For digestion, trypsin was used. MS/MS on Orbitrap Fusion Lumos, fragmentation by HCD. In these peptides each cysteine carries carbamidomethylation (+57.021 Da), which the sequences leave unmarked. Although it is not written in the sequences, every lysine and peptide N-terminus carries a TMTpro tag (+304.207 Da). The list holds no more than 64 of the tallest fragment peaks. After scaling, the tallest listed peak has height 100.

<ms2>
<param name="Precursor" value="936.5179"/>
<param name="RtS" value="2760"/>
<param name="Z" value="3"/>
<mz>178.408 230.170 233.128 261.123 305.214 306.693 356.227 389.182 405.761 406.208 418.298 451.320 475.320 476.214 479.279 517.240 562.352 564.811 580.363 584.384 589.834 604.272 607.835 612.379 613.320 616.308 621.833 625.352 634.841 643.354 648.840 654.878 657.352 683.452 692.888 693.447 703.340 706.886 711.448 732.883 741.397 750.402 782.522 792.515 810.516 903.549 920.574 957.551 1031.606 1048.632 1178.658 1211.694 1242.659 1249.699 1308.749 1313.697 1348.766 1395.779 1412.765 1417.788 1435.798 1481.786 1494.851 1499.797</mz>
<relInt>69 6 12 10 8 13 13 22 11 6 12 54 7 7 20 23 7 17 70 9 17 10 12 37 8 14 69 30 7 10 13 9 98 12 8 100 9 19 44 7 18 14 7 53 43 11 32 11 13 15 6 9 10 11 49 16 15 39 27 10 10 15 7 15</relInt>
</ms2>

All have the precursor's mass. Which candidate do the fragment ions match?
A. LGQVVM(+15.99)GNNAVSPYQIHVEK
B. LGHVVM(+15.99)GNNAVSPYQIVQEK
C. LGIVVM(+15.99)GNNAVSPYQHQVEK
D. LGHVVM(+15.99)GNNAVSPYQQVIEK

D (LGHVVM(+15.99)GNNAVSPYQQVIEK).

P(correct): 99%
Assignments: 233.128 int(PY-CO), 261.123 int(PY), 305.214 cleaved tag, 306.693 b3^2+, 356.227 b4^2+, 389.182 int(PYQ), 405.761 b5^2+, 418.298 b1, 451.320 y1, 475.320 b2, 476.214 int(SPYQ), 479.279 b6^2+, 517.240 int(PYQQ), 562.352 y2-H2O, 564.811 b8^2+, 580.363 y2, 584.384 a3, 612.379 b3, 613.320 b9-NH3^2+, 616.308 int(PYQQV), 621.833 b9^2+, 648.840 b10-NH3^2+, 654.878 y8^2+, 657.352 b10^2+, 683.452 a4, 693.447 y3, 706.886 b11^2+, 711.448 b4, 741.397 b12-H2O^2+, 750.402 b12^2+, 782.522 a5, 792.515 y4, 810.516 b5, 903.549 y5-NH3, 920.574 y5, 957.551 b6, 1031.606 y6-NH3, 1048.632 y6, 1178.658 b9-CH4SO, 1211.694 y7, 1242.659 b9, 1249.699 b10-CH4SO, 1308.749 y8, 1313.697 b10, 1348.766 b11-CH4SO, 1395.779 y9, 1412.765 b11, 1435.798 b12-CH4SO, 1481.786 b12-H2O, 1494.851 y10, 1499.797 b12